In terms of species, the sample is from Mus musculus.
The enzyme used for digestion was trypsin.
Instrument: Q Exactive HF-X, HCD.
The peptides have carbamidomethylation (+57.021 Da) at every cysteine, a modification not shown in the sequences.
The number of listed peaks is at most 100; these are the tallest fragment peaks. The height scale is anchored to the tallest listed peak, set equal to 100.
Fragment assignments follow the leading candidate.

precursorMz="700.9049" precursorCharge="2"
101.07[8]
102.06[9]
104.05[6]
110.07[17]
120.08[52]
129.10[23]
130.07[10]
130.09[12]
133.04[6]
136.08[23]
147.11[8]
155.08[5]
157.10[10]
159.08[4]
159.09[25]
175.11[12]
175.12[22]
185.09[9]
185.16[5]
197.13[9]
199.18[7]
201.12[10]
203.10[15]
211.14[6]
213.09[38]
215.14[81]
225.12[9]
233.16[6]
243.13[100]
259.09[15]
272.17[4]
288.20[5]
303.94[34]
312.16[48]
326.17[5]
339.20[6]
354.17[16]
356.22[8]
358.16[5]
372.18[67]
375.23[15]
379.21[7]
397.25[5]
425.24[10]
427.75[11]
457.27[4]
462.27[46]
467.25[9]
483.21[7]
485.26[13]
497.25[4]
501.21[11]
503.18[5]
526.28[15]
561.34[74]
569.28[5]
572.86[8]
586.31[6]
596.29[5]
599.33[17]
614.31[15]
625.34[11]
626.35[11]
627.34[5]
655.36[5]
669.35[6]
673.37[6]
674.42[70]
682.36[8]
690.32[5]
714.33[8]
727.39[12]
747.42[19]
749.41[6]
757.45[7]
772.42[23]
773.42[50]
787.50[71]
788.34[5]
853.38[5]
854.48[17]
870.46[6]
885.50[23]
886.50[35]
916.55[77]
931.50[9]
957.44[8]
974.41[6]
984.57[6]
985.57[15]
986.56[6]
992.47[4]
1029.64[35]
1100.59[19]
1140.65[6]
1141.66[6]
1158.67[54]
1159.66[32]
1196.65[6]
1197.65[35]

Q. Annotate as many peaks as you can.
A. 288.20 [y2]; 375.23 [y3]; 462.27 [y4]; 561.34 [y5]; 674.42 [y6]; 787.50 [y7]; 916.55 [y8]; 1029.64 [y9]; 1158.67 [y10]; 243.13 [b2]; 372.18 [b3]; 485.26 [b4]; 614.31 [b5]; 727.39 [b6]; 225.12 [b2-H2O]; 354.17 [b3-H2O]; 467.25 [b4-H2O]; 596.29 [b5-H2O]; 215.14 [a2]; 457.27 [a4]; 586.31 [a5]; 201.12 [int(SL)]; 259.09 [int(EE)]; 356.22 [int(LEL)]; 102.06 [immonium E]

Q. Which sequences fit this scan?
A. LEELELLVSSLR, 0.99
Likely co-fragmented peptide: TTPDVIFVFGFR, charge 2, m/z 699.87; its peaks: 203.10 [b2]; 379.21 [y3]; 526.28 [y4]; 625.34 [y5]; 772.42 [y6]; 885.50 [y7]; 984.57 [y8]; 1196.65 [y10]